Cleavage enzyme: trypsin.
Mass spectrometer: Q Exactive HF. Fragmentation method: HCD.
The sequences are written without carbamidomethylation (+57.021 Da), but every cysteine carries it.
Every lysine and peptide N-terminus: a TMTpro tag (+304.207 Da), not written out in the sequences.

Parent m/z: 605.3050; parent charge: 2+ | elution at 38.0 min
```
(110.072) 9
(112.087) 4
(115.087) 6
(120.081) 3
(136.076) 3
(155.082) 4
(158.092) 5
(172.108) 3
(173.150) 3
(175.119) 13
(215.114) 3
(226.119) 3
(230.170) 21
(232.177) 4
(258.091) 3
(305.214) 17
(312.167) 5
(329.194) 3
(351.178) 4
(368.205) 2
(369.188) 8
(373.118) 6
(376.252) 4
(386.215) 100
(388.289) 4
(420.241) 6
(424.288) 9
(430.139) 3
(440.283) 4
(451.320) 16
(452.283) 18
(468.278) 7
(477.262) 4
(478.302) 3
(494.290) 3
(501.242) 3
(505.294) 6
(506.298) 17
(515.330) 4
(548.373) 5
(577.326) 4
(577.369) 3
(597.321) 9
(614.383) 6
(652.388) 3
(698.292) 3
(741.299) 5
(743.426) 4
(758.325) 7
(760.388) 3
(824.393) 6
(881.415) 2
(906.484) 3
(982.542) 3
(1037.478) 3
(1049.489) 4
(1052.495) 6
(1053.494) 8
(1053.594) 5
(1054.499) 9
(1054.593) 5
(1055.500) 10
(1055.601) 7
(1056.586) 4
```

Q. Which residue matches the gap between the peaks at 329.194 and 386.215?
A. The separation is 57.021, consistent with glycine (G) at residue mass 57.021.

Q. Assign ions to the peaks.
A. 175.12 [y1 +R], 329.19 [y3 +PG], 386.22 [y4 +G], 501.24 [y5 +D], 758.33 [y7 +PC], 452.28 [b1 +F], 824.39 [b4 +PCD], 881.42 [b5 +G], 158.09 [y1-NH3], 215.11 [y2-NH3], 312.17 [y3-NH3], 368.21 [y4-H2O], 369.19 [y4-NH3], 741.30 [y7-NH3], 424.29 [a1], 155.08 [internal GP], 258.09 [internal PC], 373.12 [internal PCD], 430.14 [internal PCDG], 112.09 [immonium R-NH3], 120.08 [immonium F], 305.21 [whole tag]

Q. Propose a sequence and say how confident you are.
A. FPCDGPGR
Confidence in the match: 99%